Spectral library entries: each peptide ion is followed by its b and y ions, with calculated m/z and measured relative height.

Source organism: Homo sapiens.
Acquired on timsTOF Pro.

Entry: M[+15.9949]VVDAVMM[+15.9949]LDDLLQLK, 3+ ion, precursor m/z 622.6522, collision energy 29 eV
247.111:81 <b2>
346.180:52 <b3>
388.255:63 <y3>
461.206:50 <b4>
501.340:55 <y4>
532.244:78 <b5>
614.424:86 <y5>
631.312:95 <b6>
729.451:78 <y6>
762.352:51 <b7>
844.477:19 <y7>
909.388:100 <b8>
957.562:19 <y8>
1104.597:53 <y9>

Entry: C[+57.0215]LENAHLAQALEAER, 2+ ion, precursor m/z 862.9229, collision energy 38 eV
375.199:46 <y3>
504.241:66 <y4>
588.245:80 <b5>
725.304:97 <b6>
816.421:94 <y7>
838.388:65 <b7>
887.458:100 <y8>
1000.542:72 <y9>
1137.601:100 <y10>
1208.638:36 <y11>

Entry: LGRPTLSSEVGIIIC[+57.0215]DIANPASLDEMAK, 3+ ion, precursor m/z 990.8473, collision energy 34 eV
520.790:84 <b10^2>
538.258:61 <y10^2>
593.260:28 <y5>
605.843:70 <b12^2>
662.385:100 <b13^2>
718.927:42 <b14^2>
767.847:40 <y14^2>
793.376:54 <y7>
798.943:33 <b15^2>
864.413:45 <y8>
880.932:69 <y16^2>
912.998:51 <b17^2>
941.505:27 <b9>
948.517:31 <b18^2>
961.466:77 <y9>
1005.538:51 <b19^2>
1040.573:28 <b10>
1054.064:23 <b20^2>
1075.509:48 <y10>
1097.595:43 <b11>
1146.546:26 <y11>
1210.679:14 <b12>
1374.657:33 <y13>
1534.688:28 <y14>

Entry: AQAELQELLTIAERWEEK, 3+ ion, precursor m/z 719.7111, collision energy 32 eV
405.198:8 <y3>
641.325:83 <b6>
694.383:100 <y11^2>
747.378:61 <y5>
822.933:79 <y13^2>
943.997:95 <y15^2>
979.515:43 <y16^2>

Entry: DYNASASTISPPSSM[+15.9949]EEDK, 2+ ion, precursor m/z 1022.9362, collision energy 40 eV
464.178:43 <b4>
520.225:100 <y4>
622.247:79 <b6>
709.279:82 <b7>
754.292:35 <y6>
810.326:58 <b8>
923.411:91 <b9>
938.377:74 <y8>
1010.443:58 <b10>
1035.430:92 <y9>
1122.462:77 <y10>
1336.594:76 <y12>
1423.626:8 <y13>

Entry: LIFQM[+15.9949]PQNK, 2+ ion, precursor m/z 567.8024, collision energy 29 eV
227.175:47 <b2>
261.156:64 <y2>
389.214:64 <y3>
486.267:97 <y4>
502.302:35 <b4>
633.302:100 <y5>
761.361:79 <y6>
874.449:44 <b7>
908.429:68 <y7>
988.492:30 <b8>
1021.514:20 <y8>

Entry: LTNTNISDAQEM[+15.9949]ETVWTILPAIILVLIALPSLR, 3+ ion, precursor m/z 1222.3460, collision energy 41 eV
472.288:47 <y4>
585.372:100 <y5>
656.409:20 <y6>
657.357:12 <b6>
769.493:13 <y7>
801.539:26 <y15^2>
859.416:25 <b8>
882.577:20 <y8>
930.453:21 <b9>
1488.988:24 <y14>

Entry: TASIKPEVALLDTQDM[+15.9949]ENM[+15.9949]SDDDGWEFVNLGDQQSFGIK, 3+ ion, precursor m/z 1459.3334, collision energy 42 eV
464.287:79 <y4>
807.436:63 <y7>
826.467:75 <b8>
897.504:32 <b9>
1092.568:51 <y10>
1123.672:100 <b11>
1642.716:91 <b29^2>

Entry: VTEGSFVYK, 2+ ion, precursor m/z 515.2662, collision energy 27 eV
310.176:16 <y2>
409.245:37 <y3>
556.313:42 <y4>
621.288:5 <b6>
643.345:60 <y5>
700.366:42 <y6>
829.409:63 <y7>
930.457:100 <y8>

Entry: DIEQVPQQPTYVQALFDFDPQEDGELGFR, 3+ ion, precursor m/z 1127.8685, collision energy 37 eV
358.161:43 <b3>
486.219:81 <b4>
492.293:33 <y4>
574.273:100 <y10^2>
585.288:52 <b5>
678.357:29 <y6>
810.399:21 <b7>
836.368:66 <y14^2>
892.910:44 <y15^2>
922.427:31 <y8>
938.458:28 <b8>
992.458:70 <y17^2>
1041.992:17 <y18^2>
1123.524:72 <y19^2>
1147.538:22 <y10>
1262.565:18 <y11>
1399.159:19 <y24^2>
1409.633:17 <y12>

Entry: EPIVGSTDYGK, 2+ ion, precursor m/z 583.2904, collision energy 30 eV
227.103:53 <b2>
340.187:64 <b3>
367.198:92 <y3>
439.255:26 <b4>
482.225:36 <y4>
496.277:24 <b5>
583.272:23 <y5>
670.304:42 <y6>
727.326:100 <y7>
799.383:40 <b8>
826.394:71 <y8>
939.478:63 <y9>

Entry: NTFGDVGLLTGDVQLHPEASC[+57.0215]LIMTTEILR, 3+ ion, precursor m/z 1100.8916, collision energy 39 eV
363.166:100 <b3>
535.215:97 <b5>
634.283:41 <b6>
691.305:73 <b7>
804.389:43 <b8>
942.490:87 <y16^2>
1018.520:73 <b10>
1113.567:81 <y19^2>
1142.077:38 <y20^2>
1192.601:57 <y21^2>
1249.143:57 <y22^2>
1334.196:50 <y24^2>
1336.696:85 <y11>

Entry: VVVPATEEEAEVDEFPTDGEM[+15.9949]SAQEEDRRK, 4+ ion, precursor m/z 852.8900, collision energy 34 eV
199.144:53 <b2>
298.213:50 <b3>
459.315:26 <y3>
567.350:29 <b6>
633.299:65 <y10^2>
696.393:64 <b7>
703.385:8 <y5>
726.331:33 <y12^2>
825.435:22 <b8>
834.368:48 <y14^2>
882.894:100 <y15^2>
954.478:41 <b9>
956.429:24 <y16^2>
1020.950:52 <y17^2>
1025.515:28 <b10>
1078.464:39 <y18^2>
1127.998:83 <y19^2>
1154.558:35 <b11>
1192.519:13 <y20^2>
1253.626:17 <b12>
1368.653:35 <b13>